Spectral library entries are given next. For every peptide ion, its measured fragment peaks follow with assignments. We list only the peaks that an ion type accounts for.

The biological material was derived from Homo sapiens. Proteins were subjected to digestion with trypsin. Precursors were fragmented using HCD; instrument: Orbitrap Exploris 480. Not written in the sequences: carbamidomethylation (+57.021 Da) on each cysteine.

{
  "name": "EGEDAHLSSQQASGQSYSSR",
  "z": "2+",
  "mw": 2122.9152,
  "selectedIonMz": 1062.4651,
  "peakList": {"1053.465": [100, "precursor-H2O++"], "1372.610": [81, "y13"], "752.322": [44, "b7"], "1485.695": [44, "y14"], "639.237": [41, "b6"], "1054.442": [41, "b10"], "811.880": [31, "y15++"], "1285.577": [28, "y12"], "847.399": [23, "y16++"], "871.390": [22, "y8"], "942.429": [21, "y9"], "1070.487": [19, "y10"], "611.242": [18, "a6"], "724.326": [15, "a7"], "839.355": [15, "b8"], "784.358": [15, "y7"], "621.226": [14, "b6-H2O"], "1198.545": [14, "y11"], "599.278": [13, "y5"], "110.071": [11, "imm(H)"], "734.312": [10, "b7-H2O"], "1182.505": [10, "b11"], "1253.542": [9, "b12"], "349.183": [9, "y3"], "904.910": [8, "y17++"], "821.343": [8, "b8-H2O"], "1036.432": [7, "b10-H2O"], "175.119": [7, "y1"], "1622.753": [7, "y15"], "997.945": [7, "y19++"], "512.247": [6, "y4"], "1355.589": [6, "y13-NH3"], "926.388": [5, "b9"]}
}
Assignment confidence: very strong, 99%

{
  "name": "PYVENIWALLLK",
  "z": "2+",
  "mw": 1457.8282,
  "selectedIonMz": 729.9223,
  "peakList": {"233.128": [100, "a2"], "261.123": [82, "b2"], "1198.716": [44, "y10"], "1099.648": [39, "y9"], "743.478": [32, "y6"], "147.113": [21, "y1"], "970.615": [19, "y8"], "260.198": [18, "y2"], "486.361": [17, "y4"], "360.191": [15, "b3"], "136.075": [15, "imm(Y)"], "1361.787": [15, "y11"], "557.397": [13, "y5"], "973.486": [12, "b8"], "489.235": [11, "b4"], "716.365": [10, "b6"], "373.282": [10, "y3"], "603.276": [10, "b5"], "856.569": [9, "y7"], "1086.565": [8, "b9"], "129.103": [8, "y1-H2O"], "586.259": [8, "b5-NH3"], "235.144": [7, "internal-YV-CO"], "159.092": [7, "imm(W)"], "130.086": [7, "y1-NH3"], "485.249": [5, "internal-NIWA"], "229.118": [5, "internal-VE"], "371.207": [5, "internal-IWA"], "699.336": [5, "b6-NH3"], "263.139": [4, "internal-YV"]}
}
Assignment confidence: very strong, 99%